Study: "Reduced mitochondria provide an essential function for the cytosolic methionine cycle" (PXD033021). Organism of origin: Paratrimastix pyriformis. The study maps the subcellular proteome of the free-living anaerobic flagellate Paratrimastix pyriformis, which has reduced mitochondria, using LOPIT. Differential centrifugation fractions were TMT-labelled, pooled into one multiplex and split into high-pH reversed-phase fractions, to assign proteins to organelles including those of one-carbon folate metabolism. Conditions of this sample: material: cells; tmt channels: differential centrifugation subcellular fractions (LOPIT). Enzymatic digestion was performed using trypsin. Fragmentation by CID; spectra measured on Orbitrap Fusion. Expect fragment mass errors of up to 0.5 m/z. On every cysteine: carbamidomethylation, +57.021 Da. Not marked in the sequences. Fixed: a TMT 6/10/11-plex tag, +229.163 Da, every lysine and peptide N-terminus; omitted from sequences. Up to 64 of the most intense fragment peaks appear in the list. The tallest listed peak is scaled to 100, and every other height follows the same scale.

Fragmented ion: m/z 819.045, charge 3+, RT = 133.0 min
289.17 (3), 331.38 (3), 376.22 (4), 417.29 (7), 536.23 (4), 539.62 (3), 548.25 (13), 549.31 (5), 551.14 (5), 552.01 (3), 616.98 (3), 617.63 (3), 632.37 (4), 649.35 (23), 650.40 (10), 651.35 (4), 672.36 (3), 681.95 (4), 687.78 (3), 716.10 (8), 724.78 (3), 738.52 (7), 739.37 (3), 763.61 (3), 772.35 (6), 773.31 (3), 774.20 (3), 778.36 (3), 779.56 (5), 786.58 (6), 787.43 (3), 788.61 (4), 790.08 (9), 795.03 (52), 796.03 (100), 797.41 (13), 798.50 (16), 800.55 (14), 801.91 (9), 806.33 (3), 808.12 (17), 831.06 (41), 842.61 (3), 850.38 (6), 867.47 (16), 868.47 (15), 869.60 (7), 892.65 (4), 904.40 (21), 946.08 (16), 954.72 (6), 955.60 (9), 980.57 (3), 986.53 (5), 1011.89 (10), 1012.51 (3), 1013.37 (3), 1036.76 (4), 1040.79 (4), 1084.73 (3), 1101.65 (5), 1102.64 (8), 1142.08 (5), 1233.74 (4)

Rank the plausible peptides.
TPDEQWDMENLAFTMQNR - near certain

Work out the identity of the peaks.
b11++ (795.03) | y5 (649.35) | b13++ (904.40) | y7 (867.47) | b5 (800.55) | y4 (548.25) | y5 isotope (650.40) | b10++ (738.52) | y3 (417.29) | b6 (986.53) | b7 (1101.65) | y4 isotope (549.31) | y5-NH3 (632.37) | y14++ (892.65) | y2 (289.17) | b1 (331.38) | b4 (672.36) | y8 (980.57)

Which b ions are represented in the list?
b1, b4, b5, b6, b7, b10, b11 and b13.